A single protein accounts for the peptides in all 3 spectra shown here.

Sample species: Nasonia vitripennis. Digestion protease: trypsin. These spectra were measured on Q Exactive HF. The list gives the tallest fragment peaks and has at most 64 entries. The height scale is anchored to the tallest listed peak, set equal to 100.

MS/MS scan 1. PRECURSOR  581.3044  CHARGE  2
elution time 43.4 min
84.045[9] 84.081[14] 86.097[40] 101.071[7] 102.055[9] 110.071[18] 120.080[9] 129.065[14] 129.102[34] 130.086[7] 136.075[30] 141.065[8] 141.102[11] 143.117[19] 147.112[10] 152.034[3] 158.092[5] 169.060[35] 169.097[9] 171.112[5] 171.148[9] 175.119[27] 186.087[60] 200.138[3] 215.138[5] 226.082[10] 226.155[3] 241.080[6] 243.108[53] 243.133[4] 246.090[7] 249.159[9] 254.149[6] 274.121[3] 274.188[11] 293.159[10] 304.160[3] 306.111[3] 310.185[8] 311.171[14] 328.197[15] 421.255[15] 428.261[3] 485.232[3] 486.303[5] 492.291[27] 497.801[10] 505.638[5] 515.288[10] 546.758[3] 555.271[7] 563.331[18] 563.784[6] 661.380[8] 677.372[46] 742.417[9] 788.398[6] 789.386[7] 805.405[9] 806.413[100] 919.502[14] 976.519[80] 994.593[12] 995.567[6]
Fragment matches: 175.12 y1+; 274.19 y2+; 421.26 y3+; 492.29 y4+; 563.33 y5+; 677.37 y6+; 806.41 y7+; 919.50 y8+; 976.52 y9+; 186.09 b2+; 243.11 b3+; 485.23 b5+; 788.40 y7-H2O+; 789.39 y7-NH3+; 169.06 b2-NH3+; 226.08 b3-NH3+; 158.09 a2+; 143.12 int(GI-CO); 171.11 int(GI); 215.14 int(IE-CO); 243.13 int(IE); 84.05 Imm-E-H2O; 86.10 Imm-L/I; 101.07 Imm-Q; 102.06 Imm-E; 120.08 Imm-F
First choice: GQGIENAAFVR, very high, 99%

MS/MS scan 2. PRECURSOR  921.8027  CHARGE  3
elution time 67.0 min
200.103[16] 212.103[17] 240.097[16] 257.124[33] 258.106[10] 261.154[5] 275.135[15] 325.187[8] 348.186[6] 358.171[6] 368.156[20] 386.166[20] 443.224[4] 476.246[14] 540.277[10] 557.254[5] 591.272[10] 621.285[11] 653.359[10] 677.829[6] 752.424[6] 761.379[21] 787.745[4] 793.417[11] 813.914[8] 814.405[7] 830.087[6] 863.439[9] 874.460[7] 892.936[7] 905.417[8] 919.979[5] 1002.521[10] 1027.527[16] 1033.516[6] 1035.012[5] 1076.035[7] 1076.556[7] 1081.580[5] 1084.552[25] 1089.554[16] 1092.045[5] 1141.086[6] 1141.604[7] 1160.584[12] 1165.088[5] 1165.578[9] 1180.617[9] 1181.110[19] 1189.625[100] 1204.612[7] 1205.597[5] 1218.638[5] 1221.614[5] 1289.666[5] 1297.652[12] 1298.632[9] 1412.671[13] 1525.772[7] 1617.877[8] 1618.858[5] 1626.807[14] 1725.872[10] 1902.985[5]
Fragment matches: 261.15 y2+; 348.19 y3+; 476.25 y4+; 591.27 y5+; 761.38 y7+; 874.46 y8+; 1002.52 y10+; 1089.55 y11+; 1160.58 y12+; 1297.65 y13+; 1412.67 y14+; 1525.77 y15+; 1626.81 y16+; 813.91 y16++; 1725.87 y17+; 863.44 y17++; 919.98 y18++; 1027.53 y20++; 1084.55 y21++; 1141.09 y22++; 1189.63 y23++; 258.11 b3+; 386.17 b4+; 1076.04 y21-NH3++; 1180.62 y23-H2O++; 1181.11 y23-NH3++; 240.10 b3-H2O+; 368.16 b4-H2O+; 1221.61 b12-NH3+; 358.17 a4+; 200.10 int(AQ); 257.12 int(GAQ); 325.19 int(PIN); 443.22 int(INSQ); 540.28 int(PINSQ); 653.36 int(PINSQI)
First choice: EGAQPINSQIVTLDHASGAIGLDQSNK, very high, 99%

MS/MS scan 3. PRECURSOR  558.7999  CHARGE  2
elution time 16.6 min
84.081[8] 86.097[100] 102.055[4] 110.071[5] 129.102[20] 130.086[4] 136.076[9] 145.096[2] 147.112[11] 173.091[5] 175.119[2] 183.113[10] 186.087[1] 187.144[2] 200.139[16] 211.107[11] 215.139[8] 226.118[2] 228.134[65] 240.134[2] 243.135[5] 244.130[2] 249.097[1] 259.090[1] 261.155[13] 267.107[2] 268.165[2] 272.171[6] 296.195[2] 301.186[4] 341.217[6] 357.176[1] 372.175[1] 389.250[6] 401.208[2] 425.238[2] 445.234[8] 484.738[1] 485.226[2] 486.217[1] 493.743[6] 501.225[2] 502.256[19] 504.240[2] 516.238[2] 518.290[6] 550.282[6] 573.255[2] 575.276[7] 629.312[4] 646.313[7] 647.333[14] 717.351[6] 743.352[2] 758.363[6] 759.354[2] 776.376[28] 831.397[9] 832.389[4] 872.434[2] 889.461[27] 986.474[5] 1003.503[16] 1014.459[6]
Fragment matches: 147.11 y1+; 261.16 y2+; 389.25 y3+; 518.29 y4+; 647.33 y5+; 776.38 y6+; 889.46 y7+; 445.23 y7++; 1003.50 y8+; 502.26 y8++; 228.13 b2+; 341.22 b3+; 129.10 y1-H2O+; 130.09 y1-NH3+; 244.13 y2-NH3+; 758.36 y6-H2O+; 759.35 y6-NH3+; 872.43 y7-NH3+; 986.47 y8-NH3+; 493.74 y8-NH3++; 211.11 b2-NH3+; 200.14 a2+; 550.28 parent-NH3++; 215.14 int(LE-CO); 243.14 int(LE); 259.09 int(EE); 357.18 int(NLE); 372.18 int(LEE); 486.22 int(NLEE); 501.23 int(EEKN); 84.08 Imm-K-NH3; 86.10 Imm-L/I; 102.06 Imm-E
First choice: INLEEEKNK, very high, 99%

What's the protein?
Serpin domain-containing protein (A0A7M7QHV4).